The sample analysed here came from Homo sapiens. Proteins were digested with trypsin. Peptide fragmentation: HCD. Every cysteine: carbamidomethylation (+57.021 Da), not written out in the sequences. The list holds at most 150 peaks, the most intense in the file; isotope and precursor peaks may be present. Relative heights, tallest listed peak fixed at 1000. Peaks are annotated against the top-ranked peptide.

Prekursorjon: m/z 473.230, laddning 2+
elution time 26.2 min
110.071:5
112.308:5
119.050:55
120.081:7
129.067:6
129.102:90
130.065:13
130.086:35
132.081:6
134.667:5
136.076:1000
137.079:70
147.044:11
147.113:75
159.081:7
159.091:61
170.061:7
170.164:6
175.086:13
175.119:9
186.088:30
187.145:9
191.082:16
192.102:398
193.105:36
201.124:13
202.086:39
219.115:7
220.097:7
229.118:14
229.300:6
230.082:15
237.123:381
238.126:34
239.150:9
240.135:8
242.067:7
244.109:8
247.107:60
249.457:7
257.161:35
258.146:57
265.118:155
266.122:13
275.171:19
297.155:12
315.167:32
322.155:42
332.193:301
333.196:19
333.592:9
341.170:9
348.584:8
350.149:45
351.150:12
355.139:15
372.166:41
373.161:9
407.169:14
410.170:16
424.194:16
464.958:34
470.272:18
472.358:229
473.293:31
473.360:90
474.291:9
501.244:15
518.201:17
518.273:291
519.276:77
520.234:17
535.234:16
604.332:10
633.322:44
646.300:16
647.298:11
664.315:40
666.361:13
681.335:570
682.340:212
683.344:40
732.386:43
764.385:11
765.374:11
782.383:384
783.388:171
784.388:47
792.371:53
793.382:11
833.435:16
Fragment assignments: 147.113 = y1 +K, 275.171 = y2 +Q, 332.193 = y3 +G, 518.273 = y4 +W, 681.335 = y5 +Y, 341.170 = y5++, 782.383 = y6 +T, 265.118 = b2 +YT, 129.102 = y1-H2O, 130.086 = y1-NH3, 257.161 = y2-H2O, 258.146 = y2-NH3, 315.167 = y3-NH3, 501.244 = y4-NH3, 664.315 = y5-NH3, 247.107 = b2-H2O, 410.170 = b3-H2O, 237.123 = a2, 186.088 = internal GQ, 244.109 = internal WG, 322.155 = internal YW-CO, 350.149 = internal YW, 372.166 = internal WGQ, 407.169 = internal YWG, 535.234 = internal YWGQ, 136.076 = Y immonium, 159.091 = W immonium, 137.079 = Y immonium M+1, 238.126 = a2 M+1, 266.122 = b2 M+1, 333.196 = y3 M+1, 351.150 = internal YW M+1, 519.276 = y4 M+1, 682.340 = y5 M+1, 683.344 = y5 M+2, 783.388 = y6 M+1, 784.388 = y6 M+2
Sequence: YTYWGQK, 90%
Molecular formula: C46H60N10O12 | From protein: Testis-expressed protein 13A (TEX13A, Q9BXU3) | Protein positions: 257-263 | Species: Homo sapiens | Observed mass: 944.445 Da | Order not shown by the fragments: none